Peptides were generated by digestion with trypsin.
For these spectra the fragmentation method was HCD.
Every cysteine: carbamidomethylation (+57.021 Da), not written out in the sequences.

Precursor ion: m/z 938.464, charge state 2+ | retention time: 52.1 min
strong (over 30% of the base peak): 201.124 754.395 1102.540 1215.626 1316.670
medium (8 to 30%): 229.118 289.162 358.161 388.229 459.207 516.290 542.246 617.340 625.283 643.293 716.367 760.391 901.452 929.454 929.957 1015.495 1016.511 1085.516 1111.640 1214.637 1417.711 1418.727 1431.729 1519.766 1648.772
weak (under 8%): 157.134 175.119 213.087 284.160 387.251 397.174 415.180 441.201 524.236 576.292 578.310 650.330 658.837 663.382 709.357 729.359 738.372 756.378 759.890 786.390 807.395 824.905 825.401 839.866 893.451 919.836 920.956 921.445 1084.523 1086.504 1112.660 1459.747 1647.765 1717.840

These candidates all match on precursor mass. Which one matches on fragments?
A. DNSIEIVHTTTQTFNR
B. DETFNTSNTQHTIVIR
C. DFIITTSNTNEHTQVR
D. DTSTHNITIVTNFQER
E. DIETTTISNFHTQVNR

E
b and y ions with a match: 2 for A, 1 for B, 1 for C, 2 for D and 18 for E.

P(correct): 0.99
Labelled peaks:
y9: 1102.54
a2: 201.12
y10: 1215.63
y11: 1316.67
y6: 754.40
y5: 617.34
b2: 229.12
y8: 1015.50
y7: 901.45
y12: 1417.71
parent-NH3++: 929.96
b5-H2O: 542.25
b3: 358.16
b6-H2O: 643.29
b4: 459.21
y9-NH3: 1085.52
y3: 388.23
y2: 289.16
parent-H2O++: 929.45
y4: 516.29
y13++ iso1: 760.39
y9-H2O: 1084.52
b7-H2O: 756.38
y13++: 759.89
b4-H2O: 441.20
y1: 175.12
y11-NH3++: 650.33
y12++: 709.36
y11++: 658.84